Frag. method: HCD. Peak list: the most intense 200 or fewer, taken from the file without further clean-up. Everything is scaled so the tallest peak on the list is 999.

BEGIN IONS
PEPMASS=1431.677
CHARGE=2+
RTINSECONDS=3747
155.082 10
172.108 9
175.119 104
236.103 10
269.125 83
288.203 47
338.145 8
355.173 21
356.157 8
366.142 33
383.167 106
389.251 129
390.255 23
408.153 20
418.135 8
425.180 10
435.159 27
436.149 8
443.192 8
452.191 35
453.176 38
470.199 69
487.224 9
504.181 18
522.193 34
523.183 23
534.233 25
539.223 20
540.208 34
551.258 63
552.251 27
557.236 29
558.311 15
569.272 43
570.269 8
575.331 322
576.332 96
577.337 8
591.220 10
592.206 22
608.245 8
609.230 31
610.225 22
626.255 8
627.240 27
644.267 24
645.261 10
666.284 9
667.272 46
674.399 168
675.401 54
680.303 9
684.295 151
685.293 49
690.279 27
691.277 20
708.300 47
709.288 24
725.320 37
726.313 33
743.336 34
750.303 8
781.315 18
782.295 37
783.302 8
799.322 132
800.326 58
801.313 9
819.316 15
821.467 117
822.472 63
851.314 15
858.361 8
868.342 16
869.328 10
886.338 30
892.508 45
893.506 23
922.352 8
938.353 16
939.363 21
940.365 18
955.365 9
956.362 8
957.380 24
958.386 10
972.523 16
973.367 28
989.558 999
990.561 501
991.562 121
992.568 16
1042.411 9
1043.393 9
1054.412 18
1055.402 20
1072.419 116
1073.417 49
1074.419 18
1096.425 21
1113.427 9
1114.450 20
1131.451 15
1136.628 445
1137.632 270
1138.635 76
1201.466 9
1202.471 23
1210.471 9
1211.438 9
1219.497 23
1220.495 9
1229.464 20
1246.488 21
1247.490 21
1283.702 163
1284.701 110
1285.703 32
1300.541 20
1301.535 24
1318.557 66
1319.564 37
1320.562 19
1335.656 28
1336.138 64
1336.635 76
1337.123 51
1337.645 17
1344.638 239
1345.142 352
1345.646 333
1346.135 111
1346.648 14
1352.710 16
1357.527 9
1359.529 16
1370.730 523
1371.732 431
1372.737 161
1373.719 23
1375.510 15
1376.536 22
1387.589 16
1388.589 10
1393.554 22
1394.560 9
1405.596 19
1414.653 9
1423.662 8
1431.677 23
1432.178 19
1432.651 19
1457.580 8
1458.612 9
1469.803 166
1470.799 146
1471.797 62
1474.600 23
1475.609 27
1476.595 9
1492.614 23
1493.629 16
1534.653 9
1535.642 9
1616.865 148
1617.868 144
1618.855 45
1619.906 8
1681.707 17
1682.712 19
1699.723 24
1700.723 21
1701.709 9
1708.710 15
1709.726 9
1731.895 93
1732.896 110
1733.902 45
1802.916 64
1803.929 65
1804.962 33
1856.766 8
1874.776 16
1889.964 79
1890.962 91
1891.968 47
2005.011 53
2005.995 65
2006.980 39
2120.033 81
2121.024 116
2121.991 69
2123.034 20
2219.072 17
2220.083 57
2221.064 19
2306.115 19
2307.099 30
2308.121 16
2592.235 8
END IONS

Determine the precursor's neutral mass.
With 1.00728 as the proton mass, (m/z − 1.00728) × 2 = 2861.339 Da.

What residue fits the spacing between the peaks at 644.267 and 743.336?
Delta = 99.069; match: valine (V) (residue mass 99.068).

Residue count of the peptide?
Residue count: 26.

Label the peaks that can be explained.
175.119 = y1 +R, 288.203 = y2 +L, 389.251 = y3 +T, 575.331 = y4 +W, 674.399 = y5 +V, 821.467 = y6 +F, 892.508 = y7 +A, 989.558 = y8 +P, 1136.628 = y9 +F, 1283.702 = y10 +F, 1370.730 = y11 +S, 1469.803 = y12 +V, 1616.865 = y13 +F, 1731.895 = y14 +D, 1802.916 = y15 +A, 1889.964 = y16 +S, 2005.011 = y17 +D, 2120.033 = y18 +D, 2219.072 = y19 +V, 2306.115 = y20 +S, 1344.638 = y24^2, 443.192 = b5, 557.236 = b6 +N, 644.267 = b7 +S, 743.336 = b8 +V, 858.361 = b9 +D, 1131.451 = b12 +DSA, 1246.488 = b13 +D, 1393.554 = b14 +F, 1492.614 = b15 +V, 558.311 = y4-17, 972.523 = y8-17, 1352.710 = y11-18, 1335.656 = y24-18^2, 1336.138 = y24-17^2, 425.180 = b5-18, 539.223 = b6-18, 540.208 = b6-17, 626.255 = b7-18, 627.240 = b7-17, 725.320 = b8-18, 726.313 = b8-17, 955.365 = b10-18, 1042.411 = b11-18, 1043.393 = b11-17, 1229.464 = b13-17, 1376.536 = b14-17, 1474.600 = b15-18, 1475.609 = b15-17, 1708.710 = b17-18, 1856.766 = b18-17, 1431.677 = parent^2, 155.082 = int. PG, 269.125 = int. PGN, 356.157 = int. SPGN, 383.167 = int. PGNN, 470.199 = int. PGNNS, 569.272 = int. PGNNSV, 390.255 = y3 13C, 576.332 = y4 13C, 577.337 = y4 13C2, 675.401 = y5 13C, 822.472 = y6 13C, 893.506 = y7 13C, 956.362 = b10-18 13C, 990.561 = y8 13C, 991.562 = y8 13C2, 992.568 = y8 13C3, 1137.632 = y9 13C, 1138.635 = y9 13C2, 1247.490 = b13 13C, 1284.701 = y10 13C, 1285.703 = y10 13C2, 1336.635 = y24-17^2 13C, 1345.142 = y24^2 13C, 1345.646 = y24^2 13C2, 1371.732 = y11 13C, 1372.737 = y11 13C2, 1394.560 = b14 13C, 1432.178 = parent^2 13C, 1470.799 = y12 13C, 1471.797 = y12 13C2, 1493.629 = b15 13C, 1617.868 = y13 13C, 1709.726 = b17-18 13C, 1732.896 = y14 13C, 1733.902 = y14 13C2, 1803.929 = y15 13C, 1890.962 = y16 13C, 1891.968 = y16 13C2, 2121.024 = y18 13C, 2307.099 = y20 13C, 2308.121 = y20 13C2

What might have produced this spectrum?
SSPGNNSVDDSADFVSFFPAFVWTLR
Chance of being right: 99%

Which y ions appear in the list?
y1, y2, y3, y4, y5, y6, y7, y8, y9, y10, y11, y12, y13, y14, y15, y16, y17, y18, y19, y20 and y24.

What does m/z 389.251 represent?
m/z 389.251 represents y3, namely the last 3 residues (TLR), charge 1+.

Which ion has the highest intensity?
The peak at m/z 989.558 is assigned to y8, which represents the last 8 residues (PAFVWTLR), charge 1+.